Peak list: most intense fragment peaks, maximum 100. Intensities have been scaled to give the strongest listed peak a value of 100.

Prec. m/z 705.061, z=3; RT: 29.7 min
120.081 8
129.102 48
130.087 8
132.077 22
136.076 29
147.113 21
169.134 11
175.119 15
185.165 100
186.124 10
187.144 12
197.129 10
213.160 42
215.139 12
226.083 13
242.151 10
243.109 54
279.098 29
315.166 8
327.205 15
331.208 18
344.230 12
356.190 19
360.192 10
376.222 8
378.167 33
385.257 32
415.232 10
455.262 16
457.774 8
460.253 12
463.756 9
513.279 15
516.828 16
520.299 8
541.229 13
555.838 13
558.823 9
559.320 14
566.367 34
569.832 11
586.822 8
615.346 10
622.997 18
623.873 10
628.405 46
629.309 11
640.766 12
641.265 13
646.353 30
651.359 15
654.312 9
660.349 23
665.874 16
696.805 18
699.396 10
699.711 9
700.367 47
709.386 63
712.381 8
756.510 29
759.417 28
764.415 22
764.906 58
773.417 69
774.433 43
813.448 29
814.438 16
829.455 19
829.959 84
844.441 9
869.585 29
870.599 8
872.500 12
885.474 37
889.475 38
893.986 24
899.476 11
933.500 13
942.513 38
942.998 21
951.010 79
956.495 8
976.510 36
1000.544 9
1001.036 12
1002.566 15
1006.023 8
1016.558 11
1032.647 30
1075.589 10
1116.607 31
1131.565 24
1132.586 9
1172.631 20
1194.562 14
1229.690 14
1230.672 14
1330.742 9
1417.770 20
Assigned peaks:
- 175.119: y1 +R
- 331.208: y3 +GV
- 460.253: y4 +E
- 559.320: y5 +V
- 646.353: y6 +S
- 889.475: y8 +DK
- 1002.566: y9 +I
- 1116.607: y10 +N
- 1229.690: y11 +L
- 615.346: y11^2
- 1330.742: y12 +T
- 665.874: y12^2
- 1417.770: y13 +S
- 709.386: y13^2
- 773.417: y14^2 +Q
- 829.959: y15^2 +L
- 893.986: y16^2 +Q
- 951.010: y17^2 +N
- 1000.544: y18^2 +V
- 213.160: b2 +LV
- 327.205: b3 +N
- 455.262: b4 +Q
- 315.166: y6-17^2
- 764.415: y14-18^2
- 764.906: y14-17^2
- 885.474: y16-17^2
- 185.165: a2
- 187.144: int(TL-28)
- 197.129: int(TL-18)
- 215.139: int(TL)
- 242.151: int(QL)
- 243.109: int(NQ)
Leading candidate: LVNQLQSTLNIDKSVEGVR
ID confidence: secure, 99%
Formula: C90H157N27O31 | Theoretical neutral mass: 2112.1539 Da | Intensity explained: 44% | Backbone bonds with an ion: 16 of 18 | Protein: histidine kinase (Celly_2692, F0RAE6) | Protein positions: 652-670 | Species: Cellulophaga lytica

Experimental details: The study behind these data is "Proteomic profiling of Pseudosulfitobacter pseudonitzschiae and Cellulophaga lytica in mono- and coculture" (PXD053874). The study covers Cellulophaga lytica and Pseudosulfitobacter pseudonitzschiae. The sample: material: cells from agar colonies; medium: RMAR agar (1.2% agar). The proteins had been digested by trypsin. Instrument: Orbitrap Exploris 480; fragmentation: HCD.